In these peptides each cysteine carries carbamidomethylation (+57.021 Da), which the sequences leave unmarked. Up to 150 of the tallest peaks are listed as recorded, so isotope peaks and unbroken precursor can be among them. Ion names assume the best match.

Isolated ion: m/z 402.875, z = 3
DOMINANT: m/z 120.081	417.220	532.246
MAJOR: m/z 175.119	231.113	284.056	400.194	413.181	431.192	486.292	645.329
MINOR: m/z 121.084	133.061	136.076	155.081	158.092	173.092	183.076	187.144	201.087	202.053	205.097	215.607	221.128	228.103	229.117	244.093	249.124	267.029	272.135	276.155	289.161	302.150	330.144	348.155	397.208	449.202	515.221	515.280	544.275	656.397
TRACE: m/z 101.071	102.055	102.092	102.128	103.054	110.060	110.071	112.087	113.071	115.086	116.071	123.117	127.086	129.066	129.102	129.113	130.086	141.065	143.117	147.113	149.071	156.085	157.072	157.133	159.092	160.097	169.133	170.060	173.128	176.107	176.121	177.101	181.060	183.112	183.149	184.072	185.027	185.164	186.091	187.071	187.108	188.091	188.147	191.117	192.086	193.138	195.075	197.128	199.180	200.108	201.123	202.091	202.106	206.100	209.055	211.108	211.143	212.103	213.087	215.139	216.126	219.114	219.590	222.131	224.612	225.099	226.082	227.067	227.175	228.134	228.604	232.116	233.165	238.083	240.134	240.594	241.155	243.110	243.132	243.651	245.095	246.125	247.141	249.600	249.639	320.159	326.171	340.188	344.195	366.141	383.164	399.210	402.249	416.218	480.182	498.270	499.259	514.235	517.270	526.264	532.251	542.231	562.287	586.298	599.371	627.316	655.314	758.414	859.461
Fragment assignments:
y1 +R 175.119
y2 +N 289.161
y3 +Q 417.220
y4 +D 532.246
y5 +I 645.329
y6 +I 758.414
y7 +T 859.461
b2 +EA 201.087
b3 +F 348.155
b4 +T 449.202
b5 +I 562.287
y1-NH3 158.092
y2-NH3 272.135
y3-H2O 399.210
y3-NH3 400.194
y4-H2O 514.235
y4-NH3 515.221
y5-H2O 627.316
b2-H2O 183.076
b3-H2O 330.144
b4-H2O 431.192
b5-H2O 544.275
a1 102.055
a2 173.092
a3 320.159
int(TI-CO) 187.144
int(AF-CO) 191.117
int(TI-H2O) 197.128
int(II-CO) 199.180
int(ID-CO) 201.123
int(TI) 215.139
int(AF) 219.114
int(FT-CO) 221.128
int(II) 227.175
int(ID) 229.117
int(FT-H2O) 231.113
int(QN) 243.110
int(DQ) 244.093
int(FT) 249.124
immonium Q 101.071
immonium R-NH3 112.087
immonium F 120.081
immonium R 129.113
immonium F 13C 121.084
y1 13C 176.121
int(TI-CO) 13C 188.147
b2 13C 202.091
int(FT-CO) 13C 222.131
int(FT-H2O) 13C 232.116
int(DQ) 13C 245.095
Proposed peptide: EAFTIIDQNR
P(correct): 99%
Other contenders: none found
PTMs: none; Matched intensity: 67%; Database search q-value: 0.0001; Measured neutral mass: 1205.603 Da; Stretches of unproven order: E1-A2

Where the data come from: In terms of species, the sample is from Danio rerio. The sample: material: larval heads. Proteins were proteolysed with trypsin. Data acquired on Q Exactive. Multiply charged fragments may be listed at their singly charged m/z, since the data were charge-deconvoluted.